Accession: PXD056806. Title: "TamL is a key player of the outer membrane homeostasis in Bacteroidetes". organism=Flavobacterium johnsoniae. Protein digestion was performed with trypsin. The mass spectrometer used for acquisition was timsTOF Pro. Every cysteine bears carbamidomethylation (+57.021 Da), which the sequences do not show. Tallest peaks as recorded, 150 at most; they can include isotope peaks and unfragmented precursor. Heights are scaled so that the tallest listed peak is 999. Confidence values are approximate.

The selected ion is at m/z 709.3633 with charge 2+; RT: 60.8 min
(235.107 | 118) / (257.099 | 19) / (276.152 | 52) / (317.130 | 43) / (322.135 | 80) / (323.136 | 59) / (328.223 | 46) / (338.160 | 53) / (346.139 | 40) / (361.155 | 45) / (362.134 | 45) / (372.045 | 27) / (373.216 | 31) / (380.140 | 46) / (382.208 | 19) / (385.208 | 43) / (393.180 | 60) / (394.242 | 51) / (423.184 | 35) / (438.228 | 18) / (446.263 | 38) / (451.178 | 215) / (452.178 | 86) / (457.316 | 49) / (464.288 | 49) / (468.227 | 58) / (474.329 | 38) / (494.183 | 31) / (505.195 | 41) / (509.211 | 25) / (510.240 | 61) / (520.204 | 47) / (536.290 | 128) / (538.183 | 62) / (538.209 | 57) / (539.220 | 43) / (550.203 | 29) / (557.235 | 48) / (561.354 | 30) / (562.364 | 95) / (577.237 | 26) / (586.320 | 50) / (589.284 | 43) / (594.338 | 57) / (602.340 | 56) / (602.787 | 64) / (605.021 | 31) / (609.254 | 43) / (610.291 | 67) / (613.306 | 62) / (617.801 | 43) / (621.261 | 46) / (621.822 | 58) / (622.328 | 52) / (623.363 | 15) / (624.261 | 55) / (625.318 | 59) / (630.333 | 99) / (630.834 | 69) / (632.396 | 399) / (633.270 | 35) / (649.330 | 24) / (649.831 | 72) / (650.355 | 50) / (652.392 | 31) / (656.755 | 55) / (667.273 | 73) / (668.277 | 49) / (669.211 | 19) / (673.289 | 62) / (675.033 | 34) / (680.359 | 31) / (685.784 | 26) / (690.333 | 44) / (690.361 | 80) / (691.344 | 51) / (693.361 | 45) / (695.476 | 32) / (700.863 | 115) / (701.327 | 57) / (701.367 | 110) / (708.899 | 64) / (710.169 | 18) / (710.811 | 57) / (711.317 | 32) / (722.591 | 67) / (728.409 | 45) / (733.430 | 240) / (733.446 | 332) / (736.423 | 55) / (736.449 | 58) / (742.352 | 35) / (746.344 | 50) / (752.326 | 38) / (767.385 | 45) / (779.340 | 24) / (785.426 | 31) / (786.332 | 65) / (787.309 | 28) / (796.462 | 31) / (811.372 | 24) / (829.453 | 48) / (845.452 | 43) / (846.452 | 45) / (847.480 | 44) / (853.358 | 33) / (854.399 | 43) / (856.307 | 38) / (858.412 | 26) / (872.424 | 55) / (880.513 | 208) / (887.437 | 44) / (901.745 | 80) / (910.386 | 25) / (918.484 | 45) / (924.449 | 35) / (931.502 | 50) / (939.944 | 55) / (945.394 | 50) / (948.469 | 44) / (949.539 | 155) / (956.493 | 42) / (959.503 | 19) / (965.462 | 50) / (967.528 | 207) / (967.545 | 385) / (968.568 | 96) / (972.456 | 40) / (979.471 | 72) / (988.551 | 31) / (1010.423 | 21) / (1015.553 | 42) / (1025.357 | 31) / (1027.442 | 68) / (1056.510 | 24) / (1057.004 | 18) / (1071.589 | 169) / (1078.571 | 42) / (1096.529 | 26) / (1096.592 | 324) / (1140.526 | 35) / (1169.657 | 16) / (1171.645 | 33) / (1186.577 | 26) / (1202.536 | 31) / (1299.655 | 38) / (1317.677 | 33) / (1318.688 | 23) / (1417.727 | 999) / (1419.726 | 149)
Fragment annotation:
474.329 y4
561.354 y5 +S
632.396 y6 +A
733.446 y7 +T
880.513 y8 +F
967.545 y9 +S
1096.592 y10 +E
630.333 y11++ +Y
322.135 b3 +TGY
451.178 b4 +E
538.209 b5 +S
786.332 b7 +FT
949.539 y9-H2O
1078.571 y10-H2O
621.822 y11-NH3++
1299.655 y12-NH3
649.831 y12-H2O++
520.204 b5-H2O
667.273 b6-H2O
1027.442 b10-H2O
1140.526 b11-H2O
423.184 a4
1417.727 parent
328.223 int TII
452.178 b4 M+1
622.328 y11-NH3++ M+1
630.834 y11++ M+1
668.277 b6-H2O M+1
Peptide: TGYESFTASTIIK [near certain, 99%]
Formula: C64H100N14O22
Precursor mass error: -1.1 ppm
Matched intensity: 41%
Cleavages seen: 8 of 12
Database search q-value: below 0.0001
From protein: ADP-dependent (S)-NAD(P)H-hydrate dehydratase (nnrD, A0A1J7BSB6)
Position in protein: 259-271
Species: Flavobacterium johnsoniae
Observed mass: 1416.712 Da
Stretches of unproven order: T1-G2, T10-K13